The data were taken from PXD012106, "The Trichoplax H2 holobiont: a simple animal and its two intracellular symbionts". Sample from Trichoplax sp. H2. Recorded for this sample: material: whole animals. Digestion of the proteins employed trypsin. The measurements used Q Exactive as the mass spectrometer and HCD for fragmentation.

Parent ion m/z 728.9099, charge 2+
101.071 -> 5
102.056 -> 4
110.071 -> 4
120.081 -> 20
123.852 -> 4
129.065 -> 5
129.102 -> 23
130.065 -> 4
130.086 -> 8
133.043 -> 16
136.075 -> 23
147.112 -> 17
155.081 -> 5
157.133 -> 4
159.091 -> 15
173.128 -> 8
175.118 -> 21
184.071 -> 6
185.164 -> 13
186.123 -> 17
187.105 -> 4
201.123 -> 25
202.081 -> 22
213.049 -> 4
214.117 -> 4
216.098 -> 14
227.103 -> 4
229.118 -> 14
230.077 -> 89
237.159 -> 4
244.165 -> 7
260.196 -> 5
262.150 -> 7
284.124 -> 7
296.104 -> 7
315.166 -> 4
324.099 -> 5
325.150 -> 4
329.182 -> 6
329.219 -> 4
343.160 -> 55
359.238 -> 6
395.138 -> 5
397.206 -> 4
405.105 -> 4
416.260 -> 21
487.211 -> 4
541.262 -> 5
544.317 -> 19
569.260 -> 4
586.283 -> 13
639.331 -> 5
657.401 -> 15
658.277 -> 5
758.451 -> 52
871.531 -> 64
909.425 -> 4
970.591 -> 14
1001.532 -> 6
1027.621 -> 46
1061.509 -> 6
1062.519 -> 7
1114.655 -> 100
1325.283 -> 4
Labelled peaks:
y1: 175.12
y3: 359.24
y4: 416.26
y5: 544.32
y6: 657.40
y7: 758.45
y8: 871.53
y9: 970.59
y10: 1027.62
y11: 1114.66
b2: 230.08
b3: 343.16
b5: 487.21
b6: 586.28
b2-NH3: 213.05
b3-H2O: 325.15
b6-NH3: 569.26
a2: 202.08
a3: 315.17
GA internal: 129.07
IS-CO internal: 173.13
IS internal: 201.12
DI internal: 229.12
imm. Q: 101.07
Candidate: NDISGVITLQGALR
ID confidence: 99%
Formula: C62H109N19O21
Monoisotopic mass: 1455.8045 Da
Precursor error: +0.5 ppm
Matched intensity: 66%
Bonds covered: 11 of 13
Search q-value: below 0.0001